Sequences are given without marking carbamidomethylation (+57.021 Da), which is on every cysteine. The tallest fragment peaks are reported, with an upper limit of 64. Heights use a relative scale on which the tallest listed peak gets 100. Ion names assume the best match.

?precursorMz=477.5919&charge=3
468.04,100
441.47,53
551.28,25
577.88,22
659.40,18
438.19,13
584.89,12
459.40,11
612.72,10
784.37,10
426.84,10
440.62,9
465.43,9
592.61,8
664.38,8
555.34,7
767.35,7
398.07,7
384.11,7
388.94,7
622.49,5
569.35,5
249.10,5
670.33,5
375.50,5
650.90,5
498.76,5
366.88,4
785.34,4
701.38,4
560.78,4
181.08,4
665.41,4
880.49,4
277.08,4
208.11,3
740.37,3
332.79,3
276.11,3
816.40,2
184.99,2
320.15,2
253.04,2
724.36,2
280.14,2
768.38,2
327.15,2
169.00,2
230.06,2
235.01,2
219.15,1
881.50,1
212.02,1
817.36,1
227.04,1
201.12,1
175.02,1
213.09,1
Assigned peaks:
y2+: 208.11
a2+: 249.10
b2+: 277.08
b5++: 320.15
y6++: 332.79
b6++: 384.11
y4+: 438.19
b7++: 440.62
y5+: 551.28
y10++: 577.88
b10++: 612.72
y11++: 659.40
y6+: 664.38
y6+ isotope: 665.41
b6+: 767.35
b6+ isotope: 768.38
b7+: 880.49
b7+ isotope: 881.50
Peptide call: LYK[Label:2H(4)]DDQLLDDGK[Label:2H(4)]
Probability correct: 99%
Calculated mass: 1429.7540 Da | Error: -0.1 ppm | Cleavages seen: 7 of 11 | Source protein: Elongin-B (ELOB, Q15370) | Stretches of unproven order: K3-D5, G11-K12

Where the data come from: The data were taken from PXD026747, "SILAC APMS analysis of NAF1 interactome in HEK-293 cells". Species sampled: Homo sapiens. Sample details: strain: Flp-In T-REx 293; material: cells; time: 3 h induction. Enzymatic digestion was performed using trypsin. Spectrometer: LTQ Orbitrap Elite. MS2 resolution: low (0.5 m/z tolerance).